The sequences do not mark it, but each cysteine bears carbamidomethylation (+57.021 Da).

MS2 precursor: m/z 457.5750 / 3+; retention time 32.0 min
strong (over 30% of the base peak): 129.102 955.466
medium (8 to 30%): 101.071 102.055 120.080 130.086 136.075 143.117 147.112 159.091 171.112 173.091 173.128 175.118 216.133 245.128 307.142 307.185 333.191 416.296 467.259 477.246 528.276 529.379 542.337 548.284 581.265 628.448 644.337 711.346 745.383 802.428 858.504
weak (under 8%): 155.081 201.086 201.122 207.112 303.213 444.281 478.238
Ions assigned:
mz,ion
120.08,immonium F
129.10,y1-H2O
130.09,y1-NH3
136.08,immonium Y
147.11,y1
173.13,a2
201.12,b2
307.14,y2
477.25,y4
478.24,y8(2+)
548.28,y5
711.35,y6
955.47,y8
Peptide: LSSKPFYAGLCK
Estimated confidence: very high
Mods: only the fixed ones | Formula: C63H99N15O17S | Calculated mass: 1369.7064 Da | Share of listed intensity explained: 51% | Bonds covered: 7 of 11 | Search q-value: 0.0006 | Protein match: Nucleoside diphosphate kinase (LOC116296968, A0A6P8I8H1) | Location: 56-67

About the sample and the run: Source organism: Actinia fragacea. enzyme=trypsin. Instrument = Q Exactive HF; fragmentation = HCD.